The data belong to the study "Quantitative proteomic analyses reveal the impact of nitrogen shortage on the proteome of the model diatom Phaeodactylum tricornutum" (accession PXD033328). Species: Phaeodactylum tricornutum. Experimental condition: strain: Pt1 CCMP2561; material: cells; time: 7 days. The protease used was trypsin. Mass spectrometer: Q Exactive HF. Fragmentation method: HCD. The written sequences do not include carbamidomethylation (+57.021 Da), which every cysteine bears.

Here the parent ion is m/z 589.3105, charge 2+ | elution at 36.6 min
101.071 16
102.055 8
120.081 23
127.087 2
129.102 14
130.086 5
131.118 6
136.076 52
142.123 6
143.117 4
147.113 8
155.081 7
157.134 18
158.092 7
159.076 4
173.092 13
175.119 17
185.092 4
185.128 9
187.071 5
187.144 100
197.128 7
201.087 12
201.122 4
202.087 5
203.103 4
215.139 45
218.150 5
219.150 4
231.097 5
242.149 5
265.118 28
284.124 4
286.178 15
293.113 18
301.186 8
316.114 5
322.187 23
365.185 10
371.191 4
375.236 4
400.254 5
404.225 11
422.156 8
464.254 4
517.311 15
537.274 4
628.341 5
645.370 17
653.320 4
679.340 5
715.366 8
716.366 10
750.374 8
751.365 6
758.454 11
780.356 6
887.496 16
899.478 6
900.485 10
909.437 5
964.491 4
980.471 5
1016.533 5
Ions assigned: 147.113 [y1 +K], 218.150 [y2 +A], 365.185 [y3 +M[+15.9949]], 464.254 [y4 +V], 215.139 [b2 +TI], 286.178 [b3 +A], 129.102 [y1-H2O], 130.086 [y1-NH3], 201.122 [y2-NH3], 301.186 [y3-CH4SO], 400.254 [y4-CH4SO], 715.366 [y7-CH4SO], 899.478 [y9-CH4SO], 197.128 [b2-H2O], 187.144 [a2], 316.114 [int ADE], 371.191 [int AIAD], 102.055 [imm. E]
Putative peptide: TIAIADEVM[+15.9949]AK
Certainty: 99%
Modifications: oxidation on M9 | Monoisotopic mass: 1176.6060 Da | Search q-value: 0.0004 | Species: Phaeodactylum tricornutum